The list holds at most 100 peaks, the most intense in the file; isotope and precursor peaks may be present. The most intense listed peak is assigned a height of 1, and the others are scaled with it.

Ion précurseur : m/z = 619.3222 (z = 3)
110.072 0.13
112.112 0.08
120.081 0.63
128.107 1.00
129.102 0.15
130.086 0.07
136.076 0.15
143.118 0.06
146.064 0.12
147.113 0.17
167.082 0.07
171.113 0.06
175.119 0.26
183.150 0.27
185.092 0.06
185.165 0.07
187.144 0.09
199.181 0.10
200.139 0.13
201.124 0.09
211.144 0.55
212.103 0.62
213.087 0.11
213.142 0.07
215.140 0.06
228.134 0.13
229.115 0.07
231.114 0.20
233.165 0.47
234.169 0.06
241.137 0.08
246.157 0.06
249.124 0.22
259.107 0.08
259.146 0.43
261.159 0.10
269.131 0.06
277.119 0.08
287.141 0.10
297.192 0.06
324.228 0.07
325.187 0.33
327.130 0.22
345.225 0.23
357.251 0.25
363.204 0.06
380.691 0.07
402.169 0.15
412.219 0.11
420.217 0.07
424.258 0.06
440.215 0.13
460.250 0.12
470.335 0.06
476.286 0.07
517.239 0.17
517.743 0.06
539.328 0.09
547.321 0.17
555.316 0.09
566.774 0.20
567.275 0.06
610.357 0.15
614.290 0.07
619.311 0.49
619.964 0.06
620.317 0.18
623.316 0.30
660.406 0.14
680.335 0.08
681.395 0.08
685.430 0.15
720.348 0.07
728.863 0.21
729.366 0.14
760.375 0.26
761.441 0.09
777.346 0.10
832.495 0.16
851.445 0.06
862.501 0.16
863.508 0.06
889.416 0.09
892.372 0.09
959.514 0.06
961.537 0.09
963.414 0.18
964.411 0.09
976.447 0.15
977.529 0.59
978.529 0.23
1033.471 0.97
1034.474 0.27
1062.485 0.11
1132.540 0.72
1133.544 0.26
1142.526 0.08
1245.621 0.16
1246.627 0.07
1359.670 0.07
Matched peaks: y1 +K 147.113, y6 614.290, y7 +Y 777.346, y8 +D 892.372, y9 +A 963.414, y10 +V 1062.485, b2 +[Delta:H(2)C(2)]-IA 211.144, b3 +L 324.228, b7 610.357, b8 +A 681.395, y1-H2O 129.102, y1-NH3 130.086, a1 112.112, a2 183.150, imm H 110.072, imm Y 136.076, y9 iso1 964.411
Likeliest peptide: [Delta:H(2)C(2)]-IALTGGAALVADYGHDGTK (75%)
Neutral mass: 1854.945 Da

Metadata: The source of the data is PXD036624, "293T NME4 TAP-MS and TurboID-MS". The sample was obtained from Homo sapiens. Sample details: strain: HEK293T; material: cells; treatment: bait: NME4. Peptides were produced with trypsin as the protease. Fragmentation was carried out by HCD, with Q Exactive HF as the instrument.